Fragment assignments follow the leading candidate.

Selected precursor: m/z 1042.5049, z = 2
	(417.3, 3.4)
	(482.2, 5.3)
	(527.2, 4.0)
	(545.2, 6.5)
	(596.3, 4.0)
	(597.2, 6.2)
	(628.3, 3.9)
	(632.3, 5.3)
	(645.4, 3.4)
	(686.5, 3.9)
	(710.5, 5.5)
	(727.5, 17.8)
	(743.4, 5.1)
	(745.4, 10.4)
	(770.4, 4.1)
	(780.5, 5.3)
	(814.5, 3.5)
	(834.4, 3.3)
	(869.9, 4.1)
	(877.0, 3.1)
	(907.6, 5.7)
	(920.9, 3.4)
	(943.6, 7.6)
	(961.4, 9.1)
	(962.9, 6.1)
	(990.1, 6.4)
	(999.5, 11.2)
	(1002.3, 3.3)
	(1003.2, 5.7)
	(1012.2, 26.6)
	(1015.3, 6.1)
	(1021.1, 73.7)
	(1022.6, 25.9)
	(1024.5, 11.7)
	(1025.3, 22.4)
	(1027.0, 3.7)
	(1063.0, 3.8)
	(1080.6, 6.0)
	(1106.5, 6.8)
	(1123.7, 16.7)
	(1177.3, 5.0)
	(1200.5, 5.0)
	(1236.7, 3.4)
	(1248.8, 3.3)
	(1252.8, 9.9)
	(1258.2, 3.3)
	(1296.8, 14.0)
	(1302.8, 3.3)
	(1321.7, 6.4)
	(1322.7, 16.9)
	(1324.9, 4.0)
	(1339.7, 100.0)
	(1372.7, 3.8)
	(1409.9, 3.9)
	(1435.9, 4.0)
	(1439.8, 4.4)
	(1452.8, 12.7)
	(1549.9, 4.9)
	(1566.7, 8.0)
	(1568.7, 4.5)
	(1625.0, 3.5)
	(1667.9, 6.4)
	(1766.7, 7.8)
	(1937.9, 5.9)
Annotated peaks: 628.3 (y5-NH3), 632.3 (b6), 645.4 (y5), 727.5 (b7-H2O), 743.4 (y6-NH3), 745.4 (b7), 814.5 (b8-H2O), 907.6 (y7), 943.6 (b9-H2O), 961.4 (b9), 1022.6 (y8), 1106.5 (y9-NH3), 1123.7 (y9), 1252.8 (y10), 1321.7 (y11-H2O), 1322.7 (y11-NH3), 1339.7 (y11), 1435.9 (y12-NH3), 1439.8 (b13), 1452.8 (y12), 1549.9 (y13-NH3), 1566.7 (y13), 1568.7 (b14), 1766.7 (b16), 1937.9 (b17)
Suggested sequence: TVDTTNISETDFDEVVK[+43.0058]K
Assignment confidence: 0.90
Next best: none found
Mods: carbamylation on K17; Elemental formula: C88H142N22O36; Explained intensity: 50%; Species: Bacillus subtilis; Precursor neutral mass: 2082.995 Da; Order not fixed by the main ion series: T1-T5, F12-D13

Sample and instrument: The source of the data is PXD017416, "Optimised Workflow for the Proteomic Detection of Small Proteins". Source species: Bacillus subtilis subsp. subtilis str. 168. It compares small protein enrichment on small-pore solid phase material, alternative proteases to trypsin (Lys-C, Arg-C, chymotrypsin) and a proteogenomic search database, and applies the protocol to cells grown under 14 conditions. Sample details: strain: 168 trp+; material: cells; extract: Lys-C digest; method: LTQ Orbitrap Elite, CID. Enzymatic digestion was performed using trypsin. Fragmented using CID. Fragment masses are of low resolution, good to about 0.5 m/z.